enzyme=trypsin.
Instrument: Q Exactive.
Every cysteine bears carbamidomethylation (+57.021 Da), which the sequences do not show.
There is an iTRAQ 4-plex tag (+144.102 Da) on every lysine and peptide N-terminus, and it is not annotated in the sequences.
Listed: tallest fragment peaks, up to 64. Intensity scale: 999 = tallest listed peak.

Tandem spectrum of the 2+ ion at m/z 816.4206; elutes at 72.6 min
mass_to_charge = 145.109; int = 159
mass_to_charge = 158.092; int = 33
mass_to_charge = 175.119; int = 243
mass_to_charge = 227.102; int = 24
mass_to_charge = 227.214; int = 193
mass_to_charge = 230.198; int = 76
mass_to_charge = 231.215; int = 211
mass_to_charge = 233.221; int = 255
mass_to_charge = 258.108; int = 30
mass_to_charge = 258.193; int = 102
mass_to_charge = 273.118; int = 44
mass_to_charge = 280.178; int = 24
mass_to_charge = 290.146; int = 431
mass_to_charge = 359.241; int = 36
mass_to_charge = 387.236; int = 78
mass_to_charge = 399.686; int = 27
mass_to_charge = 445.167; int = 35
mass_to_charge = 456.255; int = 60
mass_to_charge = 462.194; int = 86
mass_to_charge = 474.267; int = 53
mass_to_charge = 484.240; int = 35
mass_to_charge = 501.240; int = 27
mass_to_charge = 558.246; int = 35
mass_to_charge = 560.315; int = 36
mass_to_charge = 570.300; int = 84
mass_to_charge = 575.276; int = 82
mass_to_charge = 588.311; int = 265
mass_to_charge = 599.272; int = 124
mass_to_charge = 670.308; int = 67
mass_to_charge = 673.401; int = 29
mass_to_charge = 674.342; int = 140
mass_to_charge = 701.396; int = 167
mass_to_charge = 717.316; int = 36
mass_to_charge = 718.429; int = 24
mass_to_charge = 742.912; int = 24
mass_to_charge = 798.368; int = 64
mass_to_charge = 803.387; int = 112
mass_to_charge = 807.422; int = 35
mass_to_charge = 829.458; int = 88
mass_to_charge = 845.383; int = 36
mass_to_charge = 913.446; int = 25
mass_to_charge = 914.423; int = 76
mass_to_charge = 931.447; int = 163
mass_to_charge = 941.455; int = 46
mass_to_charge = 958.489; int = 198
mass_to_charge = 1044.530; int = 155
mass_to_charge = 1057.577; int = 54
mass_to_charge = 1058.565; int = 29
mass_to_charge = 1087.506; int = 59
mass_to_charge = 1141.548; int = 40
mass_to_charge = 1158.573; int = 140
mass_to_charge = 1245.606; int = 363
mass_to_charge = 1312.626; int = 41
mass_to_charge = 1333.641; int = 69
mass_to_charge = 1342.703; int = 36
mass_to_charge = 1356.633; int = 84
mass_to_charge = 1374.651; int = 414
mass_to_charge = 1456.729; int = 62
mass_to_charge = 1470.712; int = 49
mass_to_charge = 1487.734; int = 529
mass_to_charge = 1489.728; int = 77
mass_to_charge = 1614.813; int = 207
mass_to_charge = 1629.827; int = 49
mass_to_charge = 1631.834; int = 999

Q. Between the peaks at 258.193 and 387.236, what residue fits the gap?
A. Spacing 129.043 -> glutamate (E), residue mass 129.043.

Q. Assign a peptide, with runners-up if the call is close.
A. LESNLQEVLGDDR, 99%

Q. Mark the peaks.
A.
m/z 145.11: whole tag
m/z 158.09: y1-NH3
m/z 175.12: y1
m/z 230.20: a1
m/z 258.11: internal-QE
m/z 258.19: b1
m/z 273.12: y2-NH3
m/z 290.15: y2
m/z 359.24: a2
m/z 387.24: b2
m/z 445.17: y4-NH3
m/z 456.26: b3-H2O
m/z 462.19: y4
m/z 474.27: b3
m/z 558.25: y5-NH3
m/z 560.32: a4
m/z 570.30: b4-H2O
m/z 575.28: y5
m/z 588.31: b4
m/z 673.40: a5
m/z 674.34: y6
m/z 701.40: b5
m/z 803.39: y7
m/z 807.42: parent-H2O²⁺
m/z 829.46: b6
m/z 914.42: y8-NH3
m/z 931.45: y8
m/z 958.49: b7
m/z 1044.53: y9
m/z 1141.55: y10-NH3
m/z 1158.57: y10
m/z 1245.61: y11
m/z 1342.70: b11
m/z 1356.63: y12-H2O
m/z 1374.65: y12
m/z 1631.83: parent